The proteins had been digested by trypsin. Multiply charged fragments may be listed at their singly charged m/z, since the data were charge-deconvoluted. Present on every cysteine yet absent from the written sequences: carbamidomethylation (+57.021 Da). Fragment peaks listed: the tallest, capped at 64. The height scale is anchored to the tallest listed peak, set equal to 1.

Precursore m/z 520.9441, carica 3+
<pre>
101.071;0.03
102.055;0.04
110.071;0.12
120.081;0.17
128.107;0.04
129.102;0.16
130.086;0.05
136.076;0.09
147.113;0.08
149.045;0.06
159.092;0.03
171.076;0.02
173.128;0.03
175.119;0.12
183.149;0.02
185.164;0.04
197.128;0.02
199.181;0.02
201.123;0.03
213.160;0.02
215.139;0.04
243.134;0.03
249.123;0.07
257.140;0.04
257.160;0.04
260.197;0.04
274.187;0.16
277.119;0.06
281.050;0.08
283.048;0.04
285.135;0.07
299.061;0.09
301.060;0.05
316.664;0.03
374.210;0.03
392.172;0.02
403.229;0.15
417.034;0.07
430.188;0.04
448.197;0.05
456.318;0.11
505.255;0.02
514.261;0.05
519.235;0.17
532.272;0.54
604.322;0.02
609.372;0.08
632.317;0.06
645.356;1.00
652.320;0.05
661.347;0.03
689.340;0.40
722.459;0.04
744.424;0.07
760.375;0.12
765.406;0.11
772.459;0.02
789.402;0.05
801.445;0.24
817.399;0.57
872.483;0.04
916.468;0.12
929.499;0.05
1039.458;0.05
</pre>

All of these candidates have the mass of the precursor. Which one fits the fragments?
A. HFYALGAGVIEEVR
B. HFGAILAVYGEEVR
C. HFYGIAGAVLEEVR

HFYALGAGVIEEVR, choice A. In terms of matched b and y ions, the counts are 18 for A, 5 for B and 12 for C.

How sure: near certain, 99%
Peak annotations:
* 102.06 = E immonium
* 110.07 = H immonium
* 120.08 = F immonium
* 136.08 = Y immonium
* 175.12 = y(1)
* 185.16 = internal VI-28
* 213.16 = internal VI
* 215.14 = internal IE-28
* 243.13 = internal IE
* 257.14 = a(2)
* 257.16 = y(2)-17
* 274.19 = y(2)
* 285.14 = b(2)
* 316.66 = b(5)^2
* 403.23 = y(3)
* 430.19 = b(3)-18
* 448.20 = b(3)
* 514.26 = y(4)-18
* 519.24 = b(4)
* 532.27 = y(4)
* 604.32 = a(5)
* 632.32 = b(5)
* 645.36 = y(5)
* 661.35 = a(6)
* 689.34 = b(6)
* 744.42 = y(6)
* 760.38 = b(7)
* 789.40 = a(8)
* 801.45 = y(7)
* 817.40 = b(8)
* 872.48 = y(8)
* 916.47 = b(9)
* 929.50 = y(9)